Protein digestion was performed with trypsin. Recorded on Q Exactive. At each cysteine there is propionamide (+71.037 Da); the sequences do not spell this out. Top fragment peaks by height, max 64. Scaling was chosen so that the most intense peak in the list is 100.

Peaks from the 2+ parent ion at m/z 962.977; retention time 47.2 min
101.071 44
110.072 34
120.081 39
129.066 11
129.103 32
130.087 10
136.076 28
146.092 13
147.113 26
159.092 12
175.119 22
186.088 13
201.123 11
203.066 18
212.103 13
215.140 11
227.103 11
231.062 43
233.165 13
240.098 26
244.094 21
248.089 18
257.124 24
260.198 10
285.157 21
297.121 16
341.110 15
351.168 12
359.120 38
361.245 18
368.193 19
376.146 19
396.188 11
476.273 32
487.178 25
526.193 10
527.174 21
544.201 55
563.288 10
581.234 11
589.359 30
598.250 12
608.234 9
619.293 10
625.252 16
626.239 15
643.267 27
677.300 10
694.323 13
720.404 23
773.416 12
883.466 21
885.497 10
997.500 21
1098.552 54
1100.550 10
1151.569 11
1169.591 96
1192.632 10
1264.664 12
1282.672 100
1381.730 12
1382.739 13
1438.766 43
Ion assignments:
- 147.113: y1
- 260.198: y2
- 361.245: y3
- 476.273: y4
- 589.359: y5
- 720.404: y6
- 883.466: y7
- 997.500: y8
- 1098.552: y9
- 1169.591: y10
- 1282.672: y11
- 1381.730: y12
- 1438.766: y13
- 231.062: b2
- 359.120: b3
- 487.178: b4
- 544.201: b5
- 643.267: b6
- 129.103: y1-H2O
- 130.087: y1-NH3
- 1151.569: y10-H2O
- 1264.664: y11-H2O
- 341.110: b3-H2O
- 526.193: b5-H2O
- 527.174: b5-NH3
- 625.252: b6-H2O
- 626.239: b6-NH3
- 203.066: a2
- 186.088: internal QG
- 215.140: internal TL
- 244.094: internal DQ
- 257.124: internal QQ
- 285.157: internal QGV
- 101.071: Imm-Q
- 136.076: Imm-Y
- 1382.739: y12 isotope
Top candidate: DDQQGVIATNYMLDTLK [90%]
Modified residues: none | Molecular formula: C82H133N21O30S | Monoisotopic mass: 1923.9248 Da | Share of listed intensity explained: 71% | Neutral mass: 1923.939 Da